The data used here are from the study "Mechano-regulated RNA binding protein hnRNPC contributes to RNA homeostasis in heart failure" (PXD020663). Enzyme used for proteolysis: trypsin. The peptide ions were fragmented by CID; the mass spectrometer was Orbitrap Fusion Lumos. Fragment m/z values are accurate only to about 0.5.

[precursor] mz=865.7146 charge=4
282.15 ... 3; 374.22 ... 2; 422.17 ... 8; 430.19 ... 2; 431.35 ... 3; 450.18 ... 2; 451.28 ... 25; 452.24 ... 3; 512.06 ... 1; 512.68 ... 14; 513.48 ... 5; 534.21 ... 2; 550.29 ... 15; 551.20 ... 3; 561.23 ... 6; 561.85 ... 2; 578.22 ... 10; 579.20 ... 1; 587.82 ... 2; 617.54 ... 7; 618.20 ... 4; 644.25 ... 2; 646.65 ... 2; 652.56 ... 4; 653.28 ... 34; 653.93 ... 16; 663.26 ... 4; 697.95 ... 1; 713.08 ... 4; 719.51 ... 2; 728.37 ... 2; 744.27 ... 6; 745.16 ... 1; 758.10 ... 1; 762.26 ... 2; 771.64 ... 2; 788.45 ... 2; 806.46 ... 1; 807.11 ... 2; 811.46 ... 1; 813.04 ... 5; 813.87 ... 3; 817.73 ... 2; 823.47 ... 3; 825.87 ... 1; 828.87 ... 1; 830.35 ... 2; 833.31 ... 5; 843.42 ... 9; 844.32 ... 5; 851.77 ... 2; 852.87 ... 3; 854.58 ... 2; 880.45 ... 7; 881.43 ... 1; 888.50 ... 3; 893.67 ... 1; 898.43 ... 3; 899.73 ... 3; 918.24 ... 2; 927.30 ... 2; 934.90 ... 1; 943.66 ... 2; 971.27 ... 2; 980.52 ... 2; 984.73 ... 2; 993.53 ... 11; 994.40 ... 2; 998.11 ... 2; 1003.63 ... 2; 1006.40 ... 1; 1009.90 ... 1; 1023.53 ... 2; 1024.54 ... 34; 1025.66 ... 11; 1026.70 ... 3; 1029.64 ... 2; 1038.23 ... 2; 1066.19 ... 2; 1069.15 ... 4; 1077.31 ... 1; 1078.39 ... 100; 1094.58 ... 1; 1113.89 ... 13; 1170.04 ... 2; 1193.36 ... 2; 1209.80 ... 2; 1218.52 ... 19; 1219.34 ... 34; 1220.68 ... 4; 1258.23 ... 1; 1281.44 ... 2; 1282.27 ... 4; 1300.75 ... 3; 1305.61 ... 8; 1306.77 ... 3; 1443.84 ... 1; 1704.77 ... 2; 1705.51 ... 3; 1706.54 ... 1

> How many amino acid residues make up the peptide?
Length: 28 residues.

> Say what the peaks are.
y1 +K[+304.2071] 451.28, y2 +V 550.29, y3 +L 663.26, y4 +C[+57.0215] 823.47, y5 +G 880.45, y6 +L 993.53, y11++ 713.08, y17++ 1029.64, y18++ +P 1078.39, y19++ +A 1113.89, y21++ +PL 1218.52, b3 +[+304.2071]-TTA 578.22, b5 +PS 762.26, b7 +VY 1024.54, b7++ 512.68, b10 +PLA 1305.61, b10++ 653.28, y18-H2O++ 1069.15, b5-H2O 744.27, b6-H2O 843.42, y1 M+1 452.24, y2 M+1 551.20, b3 M+1 579.20, b5-H2O M+1 745.16, b6-H2O M+1 844.32, y5 M+1 881.43, y6 M+1 994.40, b7 M+1 1025.66, b10 M+1 1306.77

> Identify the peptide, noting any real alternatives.
  [+304.2071]-TTAPSVYPLAPVC[+57.0215]GDTTGSSVTLGC[+57.0215]LVK[+304.2071] (confidence 99%)

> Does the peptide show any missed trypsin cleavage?
Missed sites: 0.

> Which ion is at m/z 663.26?
Peak m/z 663.26 -> y3: the last 3 residues (LVK), charge 1+.